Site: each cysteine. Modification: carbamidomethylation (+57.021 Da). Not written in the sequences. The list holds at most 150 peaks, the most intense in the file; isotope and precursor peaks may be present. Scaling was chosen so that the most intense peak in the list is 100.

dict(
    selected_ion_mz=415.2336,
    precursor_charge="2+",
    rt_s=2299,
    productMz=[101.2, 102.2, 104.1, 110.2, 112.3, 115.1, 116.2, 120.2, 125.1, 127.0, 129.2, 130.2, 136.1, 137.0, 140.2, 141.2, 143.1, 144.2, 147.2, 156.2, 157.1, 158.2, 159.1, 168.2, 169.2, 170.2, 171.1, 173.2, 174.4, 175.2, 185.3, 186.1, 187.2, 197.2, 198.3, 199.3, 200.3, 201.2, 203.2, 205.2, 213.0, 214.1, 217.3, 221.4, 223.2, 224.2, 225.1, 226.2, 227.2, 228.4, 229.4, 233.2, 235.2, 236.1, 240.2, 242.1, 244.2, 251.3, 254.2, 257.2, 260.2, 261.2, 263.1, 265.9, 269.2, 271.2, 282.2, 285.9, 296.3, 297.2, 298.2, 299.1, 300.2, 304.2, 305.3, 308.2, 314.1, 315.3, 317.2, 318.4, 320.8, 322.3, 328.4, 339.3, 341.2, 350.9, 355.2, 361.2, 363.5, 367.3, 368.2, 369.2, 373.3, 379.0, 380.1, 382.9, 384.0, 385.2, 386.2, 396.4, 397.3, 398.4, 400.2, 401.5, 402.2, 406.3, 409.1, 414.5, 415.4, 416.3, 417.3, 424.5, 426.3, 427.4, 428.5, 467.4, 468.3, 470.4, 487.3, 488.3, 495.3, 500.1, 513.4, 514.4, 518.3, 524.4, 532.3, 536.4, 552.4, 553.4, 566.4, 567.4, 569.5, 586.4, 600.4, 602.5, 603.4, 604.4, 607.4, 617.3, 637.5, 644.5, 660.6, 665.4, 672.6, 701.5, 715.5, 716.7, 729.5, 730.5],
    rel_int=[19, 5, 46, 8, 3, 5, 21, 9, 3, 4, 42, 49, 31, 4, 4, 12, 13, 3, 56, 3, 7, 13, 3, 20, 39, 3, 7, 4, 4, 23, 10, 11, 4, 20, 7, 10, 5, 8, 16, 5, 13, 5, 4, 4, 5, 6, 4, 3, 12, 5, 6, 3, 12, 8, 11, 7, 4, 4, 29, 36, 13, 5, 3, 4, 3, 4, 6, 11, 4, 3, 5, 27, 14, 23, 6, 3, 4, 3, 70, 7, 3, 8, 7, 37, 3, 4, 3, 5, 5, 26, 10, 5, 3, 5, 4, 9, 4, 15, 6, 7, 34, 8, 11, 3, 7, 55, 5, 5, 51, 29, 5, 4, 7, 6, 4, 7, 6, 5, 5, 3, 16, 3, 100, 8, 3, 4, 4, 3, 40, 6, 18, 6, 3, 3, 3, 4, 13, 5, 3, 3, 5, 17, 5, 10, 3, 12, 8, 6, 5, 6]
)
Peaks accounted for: y1 147.2, y2 260.2, y5 513.4, y5^2 257.2, y6 644.5, y7 701.5, b2 186.1, y1-18 129.2, b2-18 168.2, b2-17 169.2, b3-18 299.1, b4-17 397.3, b5-18 495.3, b7-18 665.4, a1 101.2, a2 158.2, y3 or b3 317.2, precursor-18^2 406.3, imm M 104.1, y5+i 514.4
Leading candidate: QGMPVGIK (confidence 0.99)
Modifications: none
Theoretical neutral mass: 828.4528 Da
Mass error: -0.1 ppm
Share of listed intensity explained: 37%
Protein: Large ribosomal subunit protein uL5 (rplE, Q9RXJ0)
Location: 81-88
Precursor neutral mass: 828.453 Da
Residues the ladder does not order: P4-G6

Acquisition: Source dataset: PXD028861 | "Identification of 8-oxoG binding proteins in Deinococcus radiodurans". The sample derives from Deinococcus radiodurans R1 = ATCC 13939 = DSM 20539. Conditions of this sample: strain: R1 (ATCC 13939); material: whole-cell lysate; genotype: wild type; treatment: 8-oxoG-modified RNA bait; medium: TGY; time: harvested at OD600 0.8; extract: RNA affinity pull-down eluate. Peptides were generated by digestion with trypsin. Fragmented by HCD. Fragments were measured at unit resolution, so match them within 0.5 m/z.